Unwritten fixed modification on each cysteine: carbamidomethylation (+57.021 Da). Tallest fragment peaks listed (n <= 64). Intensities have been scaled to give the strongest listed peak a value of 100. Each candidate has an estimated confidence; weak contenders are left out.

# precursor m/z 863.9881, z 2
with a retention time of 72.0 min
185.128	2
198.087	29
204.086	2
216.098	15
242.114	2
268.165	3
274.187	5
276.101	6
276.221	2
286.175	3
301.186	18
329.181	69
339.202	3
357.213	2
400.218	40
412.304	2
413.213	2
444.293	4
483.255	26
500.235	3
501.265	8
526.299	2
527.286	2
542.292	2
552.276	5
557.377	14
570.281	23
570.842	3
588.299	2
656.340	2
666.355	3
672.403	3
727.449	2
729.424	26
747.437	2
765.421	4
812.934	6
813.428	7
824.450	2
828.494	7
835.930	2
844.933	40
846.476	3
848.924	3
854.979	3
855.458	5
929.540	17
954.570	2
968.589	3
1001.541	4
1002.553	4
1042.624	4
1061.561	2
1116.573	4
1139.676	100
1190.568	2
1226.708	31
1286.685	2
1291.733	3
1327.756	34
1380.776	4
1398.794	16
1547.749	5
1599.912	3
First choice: (+43.01)-TALATSPITVGDLGIVR
Est. probability: 0.99
Mods: carbamylation on the N-terminus
Molecular formula: C75H131N21O25
Calculated monoisotopic mass: 1725.9625 Da
Intensity explained: 78%
Bonds covered: 13 of 16
Protein match: Probable splicing factor YJU2B (YJU2B, P13994)
Location: 281-297
Taxon: Homo sapiens
Observed mass: 1725.962 Da
Order taken from the database: T1-A2, G14-I15, V16-R17
Peaks accounted for: 185.13 [internal AL]; 198.09 [b2-H2O]; 216.10 [b2]; 268.17 [internal LAT-H2O]; 274.19 [y2]; 286.18 [internal LAT]; 301.19 [a3]; 329.18 [b3]; 357.21 [internal ALAT]; 400.22 [b4]; 444.29 [y4]; 483.26 [b5-H2O]; 501.27 [b5]; 557.38 [y5]; 570.28 [b6-H2O]; 588.30 [b6]; 672.40 [y6]; 729.42 [y7]; 747.44 [y15-H2O^2]; 828.49 [y8]; 854.98 [p-H2O^2]; 929.54 [y9]; 1042.62 [y10]; 1139.68 [y11]; 1226.71 [y12]; 1327.76 [y13]; 1380.78 [y14-H2O]; 1398.79 [y14]

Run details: Source organism: Homo sapiens. Sample details: strain: BT-474; material: cultured breast cancer cells; extract: full proteome, hydrophilic strong anion exchange fractionation; fraction: 4. Digestion: trypsin. MS2 fragmentation method: HCD.